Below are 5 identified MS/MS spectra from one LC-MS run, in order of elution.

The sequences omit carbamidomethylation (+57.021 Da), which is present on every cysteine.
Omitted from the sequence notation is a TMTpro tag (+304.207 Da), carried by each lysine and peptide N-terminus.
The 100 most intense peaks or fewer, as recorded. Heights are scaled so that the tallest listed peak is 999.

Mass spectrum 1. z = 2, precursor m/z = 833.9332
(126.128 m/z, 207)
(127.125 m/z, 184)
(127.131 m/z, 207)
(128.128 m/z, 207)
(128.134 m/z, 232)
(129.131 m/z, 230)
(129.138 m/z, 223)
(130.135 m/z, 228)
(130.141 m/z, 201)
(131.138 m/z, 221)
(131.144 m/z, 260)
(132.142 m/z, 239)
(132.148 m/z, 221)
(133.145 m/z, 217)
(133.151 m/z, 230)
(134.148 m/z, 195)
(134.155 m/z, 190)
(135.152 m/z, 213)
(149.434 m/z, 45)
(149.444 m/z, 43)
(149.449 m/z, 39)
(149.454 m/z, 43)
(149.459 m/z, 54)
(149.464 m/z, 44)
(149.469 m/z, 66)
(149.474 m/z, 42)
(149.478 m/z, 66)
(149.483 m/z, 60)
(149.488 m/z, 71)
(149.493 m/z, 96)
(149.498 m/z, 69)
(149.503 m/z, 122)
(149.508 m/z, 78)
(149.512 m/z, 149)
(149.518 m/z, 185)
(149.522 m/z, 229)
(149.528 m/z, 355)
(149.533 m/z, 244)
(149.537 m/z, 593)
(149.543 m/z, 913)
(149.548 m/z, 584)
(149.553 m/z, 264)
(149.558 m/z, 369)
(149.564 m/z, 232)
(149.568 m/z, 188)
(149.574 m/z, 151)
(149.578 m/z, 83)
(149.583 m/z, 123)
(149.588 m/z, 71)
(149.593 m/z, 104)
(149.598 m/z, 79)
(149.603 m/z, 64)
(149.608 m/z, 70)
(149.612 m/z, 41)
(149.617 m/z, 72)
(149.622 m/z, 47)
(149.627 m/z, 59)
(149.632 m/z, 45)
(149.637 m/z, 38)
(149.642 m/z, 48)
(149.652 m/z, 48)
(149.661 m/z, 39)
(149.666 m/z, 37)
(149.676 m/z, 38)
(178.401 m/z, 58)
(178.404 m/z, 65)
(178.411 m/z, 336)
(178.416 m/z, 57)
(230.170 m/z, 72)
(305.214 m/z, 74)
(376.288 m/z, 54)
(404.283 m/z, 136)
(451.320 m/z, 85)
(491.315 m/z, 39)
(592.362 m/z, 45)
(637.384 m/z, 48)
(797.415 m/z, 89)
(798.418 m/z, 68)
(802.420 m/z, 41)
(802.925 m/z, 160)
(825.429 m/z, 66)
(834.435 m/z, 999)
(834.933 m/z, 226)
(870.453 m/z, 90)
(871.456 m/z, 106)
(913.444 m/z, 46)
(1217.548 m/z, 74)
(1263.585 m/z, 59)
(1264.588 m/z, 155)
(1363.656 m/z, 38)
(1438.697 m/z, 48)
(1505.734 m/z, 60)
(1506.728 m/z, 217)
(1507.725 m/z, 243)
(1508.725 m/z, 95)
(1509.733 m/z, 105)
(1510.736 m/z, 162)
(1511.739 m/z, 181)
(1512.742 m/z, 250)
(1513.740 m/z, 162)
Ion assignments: y1 +K at 451.320, y3 +GE at 637.384, y4 +C at 797.415, y8 at 1263.585, b1 +V at 404.283, b2 +S at 491.315, b3 +T at 592.362, b5 +YD at 870.453, a1 at 376.288, tag ion at 305.214, reporter at 126.128, reporter at 127.125, reporter at 127.131, reporter at 128.128, reporter at 128.134, reporter at 129.131, reporter at 129.138, reporter at 130.135, reporter at 130.141, reporter at 131.138, reporter at 131.144, reporter at 132.142, reporter at 132.148, reporter at 133.145, reporter at 133.151, reporter at 134.148, reporter at 134.155, reporter at 135.152, y4 isotope at 798.418
Assignment: VSTYDCGEK
Certainty: 0.90
PTMs: only the fixed ones; Theoretical neutral mass: 1665.8529 Da; Cleavages seen: 6 of 8

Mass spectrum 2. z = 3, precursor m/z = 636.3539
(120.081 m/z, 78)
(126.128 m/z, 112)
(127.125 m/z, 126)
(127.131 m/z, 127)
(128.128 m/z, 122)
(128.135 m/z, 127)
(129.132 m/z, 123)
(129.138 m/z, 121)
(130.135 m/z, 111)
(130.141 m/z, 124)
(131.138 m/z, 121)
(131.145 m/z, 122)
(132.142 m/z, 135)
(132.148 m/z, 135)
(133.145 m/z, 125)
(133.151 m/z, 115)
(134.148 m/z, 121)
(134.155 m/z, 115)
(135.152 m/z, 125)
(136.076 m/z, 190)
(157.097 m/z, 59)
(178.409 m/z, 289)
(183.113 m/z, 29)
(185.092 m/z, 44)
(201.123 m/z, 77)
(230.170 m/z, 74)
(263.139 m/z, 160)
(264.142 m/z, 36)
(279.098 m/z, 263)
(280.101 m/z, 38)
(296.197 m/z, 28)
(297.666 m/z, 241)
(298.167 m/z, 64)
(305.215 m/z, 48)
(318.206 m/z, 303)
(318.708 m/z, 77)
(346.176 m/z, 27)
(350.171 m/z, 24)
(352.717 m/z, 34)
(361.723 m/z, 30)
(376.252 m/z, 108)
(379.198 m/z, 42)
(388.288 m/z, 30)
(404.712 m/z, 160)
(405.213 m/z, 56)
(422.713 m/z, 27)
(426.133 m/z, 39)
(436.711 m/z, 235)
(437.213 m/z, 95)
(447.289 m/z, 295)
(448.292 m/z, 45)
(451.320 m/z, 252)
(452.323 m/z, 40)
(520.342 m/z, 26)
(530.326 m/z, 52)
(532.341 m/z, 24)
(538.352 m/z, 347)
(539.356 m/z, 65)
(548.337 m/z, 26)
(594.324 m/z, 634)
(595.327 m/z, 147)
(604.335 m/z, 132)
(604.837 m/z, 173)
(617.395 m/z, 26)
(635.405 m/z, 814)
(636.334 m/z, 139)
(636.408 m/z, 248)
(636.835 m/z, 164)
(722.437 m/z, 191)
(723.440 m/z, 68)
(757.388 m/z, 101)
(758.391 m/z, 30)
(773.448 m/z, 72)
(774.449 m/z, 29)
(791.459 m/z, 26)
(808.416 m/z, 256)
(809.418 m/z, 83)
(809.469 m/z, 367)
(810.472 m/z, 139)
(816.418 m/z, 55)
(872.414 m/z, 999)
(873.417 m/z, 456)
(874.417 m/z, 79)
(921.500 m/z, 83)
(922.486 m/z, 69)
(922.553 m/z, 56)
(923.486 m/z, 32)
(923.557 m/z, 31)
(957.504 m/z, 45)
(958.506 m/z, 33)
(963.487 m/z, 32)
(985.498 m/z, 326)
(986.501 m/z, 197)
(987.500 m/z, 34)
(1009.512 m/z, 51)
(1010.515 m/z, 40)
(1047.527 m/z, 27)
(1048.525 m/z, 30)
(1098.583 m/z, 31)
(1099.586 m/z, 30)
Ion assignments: y1 +K at 451.320, y2 +S at 538.352, y3^2 +P at 318.206, y4 +S at 722.437, y4^2 at 361.723, y5 +S at 809.469, y6 +I at 922.553, b1 +A at 376.252, b2 +A at 447.289, b3 +M(+15.99) at 594.324, b4 +Y at 757.388, b5 +D at 872.414, b6 +I at 985.498, b7 +I at 1098.583, y2-H2O at 520.342, y3-H2O at 617.395, y4-H2O^2 at 352.717, y5-H2O at 791.459, b3-CH4SO at 530.326, b5-CH4SO at 808.416, b6-CH4SO at 921.500, a6 at 957.504, internal SP-CO at 157.097, internal IS-H2O at 183.113, internal SP at 185.092, internal IS at 201.123, internal YD at 279.098, internal M(+15.99)YD at 426.133, Y immonium at 136.076, tag ion at 305.215, reporter at 126.128, reporter at 127.125, reporter at 127.131, reporter at 128.128, reporter at 128.135, reporter at 129.132, reporter at 129.138, reporter at 130.135, reporter at 130.141, reporter at 131.138, reporter at 131.145, reporter at 132.142, reporter at 132.148, reporter at 133.145, reporter at 133.151, reporter at 134.148, reporter at 134.155, reporter at 135.152, internal YD isotope at 280.101, y3^2 isotope at 318.708, b2 isotope at 448.292, y1 isotope at 452.323, y2 isotope at 539.356, b3 isotope at 595.327, y4 isotope at 723.440, b4 isotope at 758.391, b5-CH4SO isotope at 809.418, y5 isotope at 810.472, b5 isotope at 873.417, b5 2nd isotope at 874.417, y6 isotope at 923.557, a6 isotope at 958.506, b6 isotope at 986.501, b6 2nd isotope at 987.500, b7 isotope at 1099.586
Assignment: AAM(+15.99)YDIISSPSK
Certainty: 0.99
PTMs: oxidation on M3; Theoretical neutral mass: 1906.0367 Da; Cleavages seen: 11 of 11

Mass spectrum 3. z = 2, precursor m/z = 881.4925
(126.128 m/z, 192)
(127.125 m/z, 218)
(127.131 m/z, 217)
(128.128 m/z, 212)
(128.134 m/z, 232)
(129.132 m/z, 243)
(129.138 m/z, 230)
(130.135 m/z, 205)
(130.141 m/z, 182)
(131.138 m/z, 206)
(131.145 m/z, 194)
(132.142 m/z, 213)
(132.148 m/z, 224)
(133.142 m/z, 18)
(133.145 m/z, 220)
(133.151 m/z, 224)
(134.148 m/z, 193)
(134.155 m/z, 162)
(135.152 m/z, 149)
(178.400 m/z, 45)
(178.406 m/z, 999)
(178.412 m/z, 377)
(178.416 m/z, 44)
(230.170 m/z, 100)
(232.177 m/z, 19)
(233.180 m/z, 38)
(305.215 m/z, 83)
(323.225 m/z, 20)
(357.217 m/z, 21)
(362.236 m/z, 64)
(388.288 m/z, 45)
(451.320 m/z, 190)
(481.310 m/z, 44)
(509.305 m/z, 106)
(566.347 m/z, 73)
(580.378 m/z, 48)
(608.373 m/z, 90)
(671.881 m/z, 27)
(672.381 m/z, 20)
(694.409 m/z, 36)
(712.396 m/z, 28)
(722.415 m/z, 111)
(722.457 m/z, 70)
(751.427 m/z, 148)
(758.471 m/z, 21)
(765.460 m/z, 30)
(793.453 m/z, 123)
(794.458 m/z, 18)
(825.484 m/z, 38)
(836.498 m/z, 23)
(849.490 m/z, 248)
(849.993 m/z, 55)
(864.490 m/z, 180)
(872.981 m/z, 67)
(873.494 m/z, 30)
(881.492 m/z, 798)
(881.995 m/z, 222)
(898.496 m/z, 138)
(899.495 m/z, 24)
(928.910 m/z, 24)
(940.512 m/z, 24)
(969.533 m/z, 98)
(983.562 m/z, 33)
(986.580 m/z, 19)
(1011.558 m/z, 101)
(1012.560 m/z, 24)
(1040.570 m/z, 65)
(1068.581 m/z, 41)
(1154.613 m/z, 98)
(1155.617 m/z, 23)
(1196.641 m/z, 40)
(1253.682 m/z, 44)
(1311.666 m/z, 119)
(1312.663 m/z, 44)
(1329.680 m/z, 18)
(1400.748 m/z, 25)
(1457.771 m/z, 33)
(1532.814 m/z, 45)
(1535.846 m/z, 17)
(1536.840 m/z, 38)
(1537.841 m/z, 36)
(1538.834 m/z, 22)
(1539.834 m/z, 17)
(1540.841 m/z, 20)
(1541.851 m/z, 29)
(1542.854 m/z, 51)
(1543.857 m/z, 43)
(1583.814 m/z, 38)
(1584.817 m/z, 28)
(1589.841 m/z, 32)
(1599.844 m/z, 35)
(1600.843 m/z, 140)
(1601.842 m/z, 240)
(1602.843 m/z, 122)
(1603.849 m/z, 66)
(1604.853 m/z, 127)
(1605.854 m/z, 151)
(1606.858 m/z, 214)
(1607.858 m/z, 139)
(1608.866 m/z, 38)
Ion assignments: y1 +K at 451.320, y3 +CT at 712.396, y4 +I at 825.484, y5 +D at 940.512, y9 at 1400.748, b1 +G at 362.236, b9 at 1311.666, b5-CH4SO at 758.471, b7-CH4SO at 986.580, prec-CH4SO^2 at 849.490, prec-NH3^2 at 872.981, prec^2 at 881.492, tag ion at 305.215, reporter at 126.128, reporter at 127.125, reporter at 127.131, reporter at 128.128, reporter at 128.134, reporter at 129.132, reporter at 129.138, reporter at 130.135, reporter at 130.141, reporter at 131.138, reporter at 131.145, reporter at 132.142, reporter at 132.148, reporter at 133.142, reporter at 133.145, reporter at 133.151, reporter at 134.148, reporter at 134.155, reporter at 135.152, prec-CH4SO^2 isotope at 849.993, prec^2 isotope at 881.995, b9 isotope at 1312.663
Assignment: GSM(+15.99)ILDICTK
Certainty: 0.90
PTMs: oxidation on M3; Theoretical neutral mass: 1760.9662 Da; Cleavages seen: 5 of 9

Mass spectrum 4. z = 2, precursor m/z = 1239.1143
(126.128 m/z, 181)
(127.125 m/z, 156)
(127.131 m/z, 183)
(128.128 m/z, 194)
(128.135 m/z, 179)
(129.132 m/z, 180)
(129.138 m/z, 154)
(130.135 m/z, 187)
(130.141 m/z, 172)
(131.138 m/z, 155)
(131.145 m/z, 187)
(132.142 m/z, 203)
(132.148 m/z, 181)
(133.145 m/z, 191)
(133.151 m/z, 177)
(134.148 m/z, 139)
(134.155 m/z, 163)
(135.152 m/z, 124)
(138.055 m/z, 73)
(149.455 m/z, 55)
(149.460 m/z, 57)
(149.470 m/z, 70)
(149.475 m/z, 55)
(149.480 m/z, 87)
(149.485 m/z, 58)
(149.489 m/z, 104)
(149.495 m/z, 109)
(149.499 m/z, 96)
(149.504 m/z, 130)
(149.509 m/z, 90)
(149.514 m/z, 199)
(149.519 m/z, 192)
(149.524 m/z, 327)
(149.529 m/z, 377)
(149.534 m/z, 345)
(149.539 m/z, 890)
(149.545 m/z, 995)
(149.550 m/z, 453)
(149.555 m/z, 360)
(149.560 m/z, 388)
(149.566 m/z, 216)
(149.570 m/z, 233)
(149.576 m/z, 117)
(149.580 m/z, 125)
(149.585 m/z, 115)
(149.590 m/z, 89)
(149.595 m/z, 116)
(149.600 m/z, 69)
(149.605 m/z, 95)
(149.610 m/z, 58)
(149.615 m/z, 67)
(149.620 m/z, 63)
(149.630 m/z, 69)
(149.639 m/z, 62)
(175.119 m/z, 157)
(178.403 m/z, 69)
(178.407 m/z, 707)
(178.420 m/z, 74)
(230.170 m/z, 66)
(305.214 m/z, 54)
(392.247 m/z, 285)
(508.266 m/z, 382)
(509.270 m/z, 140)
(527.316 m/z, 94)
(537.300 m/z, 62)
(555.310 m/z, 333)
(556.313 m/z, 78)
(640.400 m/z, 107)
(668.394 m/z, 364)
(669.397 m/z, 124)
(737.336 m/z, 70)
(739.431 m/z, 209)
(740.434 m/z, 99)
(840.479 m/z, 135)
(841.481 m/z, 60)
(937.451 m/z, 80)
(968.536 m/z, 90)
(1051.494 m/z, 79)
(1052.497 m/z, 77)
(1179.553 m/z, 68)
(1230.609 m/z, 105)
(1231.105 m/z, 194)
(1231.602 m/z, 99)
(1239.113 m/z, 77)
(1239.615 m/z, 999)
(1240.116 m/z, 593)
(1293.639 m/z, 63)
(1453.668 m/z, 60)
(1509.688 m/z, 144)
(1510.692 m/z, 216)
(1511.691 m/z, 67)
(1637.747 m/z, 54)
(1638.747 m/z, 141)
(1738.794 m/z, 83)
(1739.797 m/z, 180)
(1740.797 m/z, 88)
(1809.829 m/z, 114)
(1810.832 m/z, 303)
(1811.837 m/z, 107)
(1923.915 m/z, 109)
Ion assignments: y1 +R at 175.119, y3 +FW at 508.266, y5 +ND at 737.336, y7 +TV at 937.451, y8 +N at 1051.494, y9 +Q at 1179.553, y12 +GCL at 1509.688, y13 +Q at 1637.747, y14 +T at 1738.794, y15 +A at 1809.829, b1 +S at 392.247, b2 +Y at 555.310, b3 +I at 668.394, b4 +A at 739.431, b5 +T at 840.479, b6 +Q at 968.536, b2-H2O at 537.300, a2 at 527.316, a3 at 640.400, prec-NH3^2 at 1230.609, prec^2 at 1239.113, tag ion at 305.214, reporter at 126.128, reporter at 127.125, reporter at 127.131, reporter at 128.128, reporter at 128.135, reporter at 129.132, reporter at 129.138, reporter at 130.135, reporter at 130.141, reporter at 131.138, reporter at 131.145, reporter at 132.142, reporter at 132.148, reporter at 133.145, reporter at 133.151, reporter at 134.148, reporter at 134.155, reporter at 135.152, y3 isotope at 509.270, b2 isotope at 556.313, b3 isotope at 669.397, b4 isotope at 740.434, b5 isotope at 841.481, y8 isotope at 1052.497, prec-NH3^2 isotope at 1231.105, prec-NH3^2 2nd isotope at 1231.602, y12 isotope at 1510.692, y12 2nd isotope at 1511.691
Assignment: SYIATQGCLQNTVNDFWR
Certainty: 0.99
PTMs: only the fixed ones; Theoretical neutral mass: 2476.2130 Da; Cleavages seen: 12 of 17

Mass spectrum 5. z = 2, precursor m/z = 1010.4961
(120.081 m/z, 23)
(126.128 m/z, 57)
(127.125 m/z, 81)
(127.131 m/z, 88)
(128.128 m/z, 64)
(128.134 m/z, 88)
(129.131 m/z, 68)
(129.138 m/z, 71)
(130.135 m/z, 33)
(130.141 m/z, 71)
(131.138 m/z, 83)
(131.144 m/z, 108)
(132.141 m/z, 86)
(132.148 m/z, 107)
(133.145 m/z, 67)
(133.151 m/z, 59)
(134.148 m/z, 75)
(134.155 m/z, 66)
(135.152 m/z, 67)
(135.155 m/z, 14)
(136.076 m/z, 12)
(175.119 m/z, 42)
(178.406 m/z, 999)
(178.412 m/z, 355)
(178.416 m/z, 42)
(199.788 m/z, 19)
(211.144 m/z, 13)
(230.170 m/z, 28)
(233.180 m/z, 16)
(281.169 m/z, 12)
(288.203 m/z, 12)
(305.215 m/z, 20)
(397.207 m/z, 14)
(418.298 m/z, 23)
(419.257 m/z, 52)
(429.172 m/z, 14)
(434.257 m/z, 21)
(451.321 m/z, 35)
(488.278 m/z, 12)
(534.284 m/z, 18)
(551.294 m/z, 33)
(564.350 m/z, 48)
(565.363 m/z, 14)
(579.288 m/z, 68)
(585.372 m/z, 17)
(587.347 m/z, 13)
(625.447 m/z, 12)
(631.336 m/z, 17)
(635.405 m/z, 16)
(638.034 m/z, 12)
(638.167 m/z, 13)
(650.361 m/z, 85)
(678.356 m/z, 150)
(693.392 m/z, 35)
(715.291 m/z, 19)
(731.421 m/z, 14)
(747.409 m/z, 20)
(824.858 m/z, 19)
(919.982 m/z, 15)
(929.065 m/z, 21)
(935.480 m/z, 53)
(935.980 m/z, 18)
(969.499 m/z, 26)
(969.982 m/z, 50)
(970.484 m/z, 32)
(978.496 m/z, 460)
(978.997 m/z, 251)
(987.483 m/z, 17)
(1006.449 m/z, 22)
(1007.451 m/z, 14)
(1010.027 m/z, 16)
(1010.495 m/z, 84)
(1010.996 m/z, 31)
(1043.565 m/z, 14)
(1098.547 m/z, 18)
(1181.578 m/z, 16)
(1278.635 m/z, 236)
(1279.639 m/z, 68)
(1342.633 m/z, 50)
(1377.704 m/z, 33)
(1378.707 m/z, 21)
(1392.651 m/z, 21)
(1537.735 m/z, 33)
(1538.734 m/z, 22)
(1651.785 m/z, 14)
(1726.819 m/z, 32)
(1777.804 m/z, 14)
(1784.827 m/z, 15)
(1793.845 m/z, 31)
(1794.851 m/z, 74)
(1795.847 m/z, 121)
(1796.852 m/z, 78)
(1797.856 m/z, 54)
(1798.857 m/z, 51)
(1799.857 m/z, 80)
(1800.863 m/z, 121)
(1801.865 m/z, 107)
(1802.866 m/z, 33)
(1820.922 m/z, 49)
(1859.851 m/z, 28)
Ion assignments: y1 +R at 175.119, y2 +L at 288.203, y4 +YL at 564.350, y5 +E at 693.392, y7 +FE at 969.499, y8 +E at 1098.547, y10 +PM(+15.99) at 1342.633, b1 +N at 419.257, b2 +C at 579.288, b3 +V at 678.356, y9-CH4SO at 1181.578, y10-CH4SO at 1278.635, y11-CH4SO at 1377.704, y12-CH4SO at 1537.735, b6-CH4SO at 987.483, a2 at 551.294, a3 at 650.361, prec-CH4SO^2 at 978.496, prec^2 at 1010.495, F immonium at 120.081, Y immonium at 136.076, tag ion at 305.215, reporter at 126.128, reporter at 127.125, reporter at 127.131, reporter at 128.128, reporter at 128.134, reporter at 129.131, reporter at 129.138, reporter at 130.135, reporter at 130.141, reporter at 131.138, reporter at 131.144, reporter at 132.141, reporter at 132.148, reporter at 133.145, reporter at 133.151, reporter at 134.148, reporter at 134.155, reporter at 135.152, reporter at 135.155, prec-CH4SO^2 isotope at 978.997, prec^2 isotope at 1010.996, y10-CH4SO isotope at 1279.639, y11-CH4SO isotope at 1378.707, y12-CH4SO isotope at 1538.734
Assignment: NCVPM(+15.99)EFEEYLLR
Certainty: 0.99
PTMs: oxidation on M5; Theoretical neutral mass: 2018.9766 Da; Cleavages seen: 9 of 12

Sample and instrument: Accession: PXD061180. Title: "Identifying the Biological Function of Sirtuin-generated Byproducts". Organism of origin: Homo sapiens. Sample conditions: strain: HCT116; material: cell lysate; extract: soluble fraction after 48-58 °C heat gradient; multiplexed treatments: water control, O-acetyl-ADP-ribose, ADP-ribose, nicotinamide, NAD, AMP (1 mM each). Digestion of the proteins employed trypsin. Recorded with HCD fragmentation (instrument: Orbitrap Fusion Lumos).